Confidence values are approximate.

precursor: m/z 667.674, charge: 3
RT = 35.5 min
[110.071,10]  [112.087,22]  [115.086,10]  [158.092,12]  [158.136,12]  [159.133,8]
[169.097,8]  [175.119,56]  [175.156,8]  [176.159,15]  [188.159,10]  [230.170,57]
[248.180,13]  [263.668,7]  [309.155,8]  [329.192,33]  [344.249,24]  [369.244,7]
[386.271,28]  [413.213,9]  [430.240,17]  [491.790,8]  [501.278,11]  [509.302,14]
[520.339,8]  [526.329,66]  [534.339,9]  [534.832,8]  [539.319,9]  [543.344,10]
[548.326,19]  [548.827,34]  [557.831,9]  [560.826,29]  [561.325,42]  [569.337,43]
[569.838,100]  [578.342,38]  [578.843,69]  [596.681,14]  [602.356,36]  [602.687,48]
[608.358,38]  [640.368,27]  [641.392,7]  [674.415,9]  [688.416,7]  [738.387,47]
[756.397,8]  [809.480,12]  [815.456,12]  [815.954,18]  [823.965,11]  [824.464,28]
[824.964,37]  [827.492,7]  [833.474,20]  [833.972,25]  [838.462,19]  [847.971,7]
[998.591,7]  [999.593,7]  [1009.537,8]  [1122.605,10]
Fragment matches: [(526.33, "b3-H3PO4+"), (230.17, "cleaved tag"), (175.12, "y1+"), (738.39, "y8-H3PO4+"), (386.27, "b1+"), (640.37, "y11-H3PO4++"), (112.09, "imm R-NH3"), (548.33, "y9-H3PO4++"), (430.24, "y4+"), (158.09, "y1-NH3+"), (501.28, "y5+"), (534.34, "b6-H3PO4++"), (413.21, "y4-NH3+"), (263.67, "b3-H3PO4++")]
Possible sequences: {"[TMT6plex]-RAS[Phospho]PSK[TMT6plex]PAS[Phospho]APASR": 0.95}
Chemical formula: C73[13C]8H141N23[15N]2O29P2
Protein: Microtubule-associated protein 4 (MAP4, P27816)
Protein positions: 785-798
Protein's organism: Homo sapiens
Neutral mass: 2000.000 Da

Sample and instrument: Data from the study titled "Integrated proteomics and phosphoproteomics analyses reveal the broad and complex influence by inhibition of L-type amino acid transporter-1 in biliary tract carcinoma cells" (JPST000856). The sample comes from Homo sapiens. Cells treated with JPH203 for 1 day; proteins digested, TMT-labelled, phosphopeptides enriched by immobilized metal affinity chromatography (IMAC) or whole proteome analysed; fractionated; LC-MS/MS on Q Exactive with MS2-based TMT quantitation. Conditions of this sample: strain: KKU-100; material: biliary tract cancer cells; extract: IMAC phosphopeptide enrichment. The digesting enzyme was trypsin. Mass spectrometer used: Q Exactive.